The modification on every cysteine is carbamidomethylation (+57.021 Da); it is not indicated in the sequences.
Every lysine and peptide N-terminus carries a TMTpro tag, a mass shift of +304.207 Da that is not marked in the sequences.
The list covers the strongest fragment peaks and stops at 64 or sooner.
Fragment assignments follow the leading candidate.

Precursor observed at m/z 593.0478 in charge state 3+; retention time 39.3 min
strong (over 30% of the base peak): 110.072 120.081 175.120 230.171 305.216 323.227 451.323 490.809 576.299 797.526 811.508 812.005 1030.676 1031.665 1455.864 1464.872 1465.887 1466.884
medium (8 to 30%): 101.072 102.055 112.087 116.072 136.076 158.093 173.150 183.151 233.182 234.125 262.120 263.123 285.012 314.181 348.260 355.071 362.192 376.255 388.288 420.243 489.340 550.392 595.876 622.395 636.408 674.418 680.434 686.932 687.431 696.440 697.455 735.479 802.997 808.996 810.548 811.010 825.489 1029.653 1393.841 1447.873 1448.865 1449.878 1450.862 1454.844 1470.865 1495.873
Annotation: y1+ = 175.120, y7+ = 797.526, cleaved tag = 305.216, b3++ = 490.809, b5++ = 595.876, y1-NH3+ = 158.093, Imm-E = 102.055, b7-NH3++ = 687.431, Imm-R-NH3 = 112.087, b7-H2O++ = 686.932
Proposed peptide: NKEPILSVLR
Match probability: 0.90
Runners-up: none found
Chemical formula: C68[13C]14H143N17[15N]4O21 | Calculated monoisotopic mass: 1776.1118 Da | Precursor error: +5.5 ppm | Matched intensity: 19% | Backbone bonds with an ion: 3 of 9 | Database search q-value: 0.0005 | Protein's organism: Mus musculus | Neutral mass: 1776.122 Da

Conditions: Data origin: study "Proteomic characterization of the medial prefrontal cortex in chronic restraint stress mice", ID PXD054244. organism=Mus musculus. Recorded for this sample: material: medial prefrontal cortex. Enzyme: trypsin. Spectra were acquired on Orbitrap Fusion Lumos.